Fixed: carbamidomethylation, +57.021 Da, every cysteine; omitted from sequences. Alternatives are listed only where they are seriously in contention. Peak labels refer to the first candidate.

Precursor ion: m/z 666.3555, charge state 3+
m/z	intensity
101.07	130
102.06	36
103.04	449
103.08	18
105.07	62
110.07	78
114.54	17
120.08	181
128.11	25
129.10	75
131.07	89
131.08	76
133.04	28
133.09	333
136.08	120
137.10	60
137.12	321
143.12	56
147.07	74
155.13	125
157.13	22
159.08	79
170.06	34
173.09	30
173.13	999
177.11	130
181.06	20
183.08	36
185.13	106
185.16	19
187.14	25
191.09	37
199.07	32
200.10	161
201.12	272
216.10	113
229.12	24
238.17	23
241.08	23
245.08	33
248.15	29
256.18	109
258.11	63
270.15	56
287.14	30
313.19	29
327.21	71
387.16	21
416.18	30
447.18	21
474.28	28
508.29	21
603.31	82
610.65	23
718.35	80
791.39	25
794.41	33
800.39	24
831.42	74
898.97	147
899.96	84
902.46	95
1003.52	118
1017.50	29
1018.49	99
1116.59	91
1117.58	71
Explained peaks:
155.13  y1
256.18  y2
327.21  y3
474.28  y4
603.31  y5
718.35  y6
831.42  y7
902.46  y8
1003.52  y9
1116.59  y10
898.97  y16 2+
201.12  b2
137.12  y1-H2O
238.17  y2-H2O
270.15  b3-H2O
173.13  a2
131.08  internal-SA-CO
157.13  internal-AL-CO
159.08  internal-SA
173.09  internal-TA
185.13  internal-AL
200.10  internal-AQ
229.12  internal-LD
245.08  internal-DE
258.11  internal-QE
287.14  internal-SAQ
416.18  internal-SAQE
508.29  internal-EEK[Label:13C(6)15N(2)]I
101.07  immonium Q
102.06  immonium E
120.08  immonium F
Likeliest peptide: SLSAQEEK[Label:13C(6)15N(2)]ITALDEFATK[Label:13C(6)15N(2)]
Estimated probability: 99%
Modified residues: a heavy SILAC label on K8 and a heavy SILAC label on K18
Mass error: +5.6 ppm
Explained intensity: 60%
Backbone bonds with an ion: 11 of 17
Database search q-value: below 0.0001
Protein match: Spectrin alpha chain, non-erythrocytic 1 (SPTAN1, Q13813)
Residues: 515-532
Neutral mass: 1996.045 Da

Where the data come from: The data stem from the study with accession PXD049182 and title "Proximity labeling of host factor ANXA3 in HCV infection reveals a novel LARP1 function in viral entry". Recorded for this sample: organism: Homo sapiens; hepatitis C virus; strain: Huh7.5; material: cell lysate streptavidin pull-down; extract: biotinylated proteins, streptavidin enrichment, in-gel trypsin digest. Cleaved with trypsin. The spectra come from Q Exactive, and fragmentation was by HCD.